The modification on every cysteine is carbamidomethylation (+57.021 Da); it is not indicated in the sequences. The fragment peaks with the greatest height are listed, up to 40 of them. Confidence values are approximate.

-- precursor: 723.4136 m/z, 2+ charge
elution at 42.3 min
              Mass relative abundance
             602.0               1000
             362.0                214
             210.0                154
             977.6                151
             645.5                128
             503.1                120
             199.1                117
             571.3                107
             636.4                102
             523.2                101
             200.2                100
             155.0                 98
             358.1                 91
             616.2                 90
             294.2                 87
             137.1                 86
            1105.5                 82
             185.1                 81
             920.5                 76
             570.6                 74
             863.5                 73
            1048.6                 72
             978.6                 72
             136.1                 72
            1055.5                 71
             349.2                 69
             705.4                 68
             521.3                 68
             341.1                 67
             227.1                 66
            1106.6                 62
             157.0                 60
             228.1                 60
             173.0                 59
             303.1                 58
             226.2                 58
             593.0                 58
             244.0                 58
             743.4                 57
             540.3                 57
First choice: VGSPGAGGPLTVQGLK(+8.01)
Chance of being right: 99%
Chemical formula: C57[13C]6H108N16[15N]2O20; Monoisotopic mass: 1444.8129 Da; Precursor error: -0.2 ppm; Matched intensity: 52%; Backbone bonds with an ion: 8 of 15; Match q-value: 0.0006; Protein: Chromatin structure-remodeling complex subunit RSC2 (RSC2, Q06488); Location: 680-695; Taxon: Saccharomyces cerevisiae; Measured neutral mass: 1444.813 Da; Residues whose order the peaks leave open: V1-G2, P9-L15
Fragment ions:
137.1: y1-H2O+
155.0: y1+
157.0: b2+
226.2: b3-H2O+
244.0: b3+
341.1: b4+
602.0: y13++
636.4: y14-H2O++ or y6-NH3+
645.5: y14++
863.5: y8+
920.5: y9+
977.6: y10+
978.6: y10+ M+1
1048.6: y11+
1105.5: y12+
1106.6: y12+ M+1

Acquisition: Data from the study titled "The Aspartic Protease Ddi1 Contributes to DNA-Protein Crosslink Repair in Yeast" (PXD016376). Sample: Saccharomyces cerevisiae. Sample details: material: chromatin fraction. Digestion was done with trypsin. The spectra come from Orbitrap Fusion, and fragmentation was by HCD. Expect fragment mass errors of up to 0.5 m/z.